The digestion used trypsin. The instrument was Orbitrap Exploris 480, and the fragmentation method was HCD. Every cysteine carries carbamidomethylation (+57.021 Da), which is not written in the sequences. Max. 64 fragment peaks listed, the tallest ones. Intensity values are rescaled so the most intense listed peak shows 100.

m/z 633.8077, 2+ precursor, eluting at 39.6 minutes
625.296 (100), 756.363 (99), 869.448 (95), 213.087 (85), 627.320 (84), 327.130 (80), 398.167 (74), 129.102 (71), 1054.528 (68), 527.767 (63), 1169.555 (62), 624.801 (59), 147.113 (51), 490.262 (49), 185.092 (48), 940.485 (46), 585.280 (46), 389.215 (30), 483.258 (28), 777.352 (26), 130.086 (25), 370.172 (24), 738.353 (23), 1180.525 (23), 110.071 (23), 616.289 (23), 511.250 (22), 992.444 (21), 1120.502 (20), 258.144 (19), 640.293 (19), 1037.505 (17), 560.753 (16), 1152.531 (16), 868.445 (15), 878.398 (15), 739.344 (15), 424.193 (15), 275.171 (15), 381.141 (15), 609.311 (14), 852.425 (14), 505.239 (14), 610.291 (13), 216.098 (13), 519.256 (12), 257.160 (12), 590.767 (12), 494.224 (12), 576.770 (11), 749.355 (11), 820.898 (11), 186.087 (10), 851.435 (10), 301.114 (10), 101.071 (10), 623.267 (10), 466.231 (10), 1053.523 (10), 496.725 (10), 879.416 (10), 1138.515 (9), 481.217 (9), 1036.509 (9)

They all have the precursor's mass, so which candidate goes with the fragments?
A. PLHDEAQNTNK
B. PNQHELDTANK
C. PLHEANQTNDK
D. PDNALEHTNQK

Final answer: D, PDNALEHTNQK. Compare the matched b and y ions: 5 for A, 5 for B, 5 for C and 23 for D.

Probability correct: 0.99
Interpreted peaks: 625.296 = prec-NH3²⁺; 756.363 = y6; 869.448 = y7; 213.087 = b2; 627.320 = y5; 327.130 = b3; 398.167 = b4; 129.102 = y1-H2O; 1054.528 = y9; 527.767 = y9²⁺; 1169.555 = y10; 624.801 = prec-H2O²⁺; 147.113 = y1; 490.262 = y4; 185.092 = a2; 940.485 = y8; 585.280 = y10²⁺; 389.215 = y3; 483.258 = a5; 777.352 = b7; 130.086 = y1-NH3; 370.172 = y6-NH3²⁺; 738.353 = y6-H2O; 110.071 = H immonium; 511.250 = b5; 992.444 = b9; 1120.502 = b10; 258.144 = y2-NH3; 640.293 = b6; 1037.505 = y9-NH3; 560.753 = b10²⁺; 1152.531 = y10-NH3; 878.398 = b8; 739.344 = y6-NH3; 275.171 = y2; 381.141 = b4-NH3; 609.311 = y5-H2O; 852.425 = y7-NH3; 610.291 = y5-NH3; 216.098 = internal TN; 519.256 = y9-NH3²⁺; 257.160 = y2-H2O; 494.224 = b5-NH3; 576.770 = y10-NH3²⁺; 749.355 = a7; 186.087 = internal NA; 851.435 = y7-H2O; 301.114 = internal DNA; 101.071 = Q immonium; 623.267 = b6-NH3; 496.725 = b9²⁺; 481.217 = internal HTNQ; 1036.509 = y9-H2O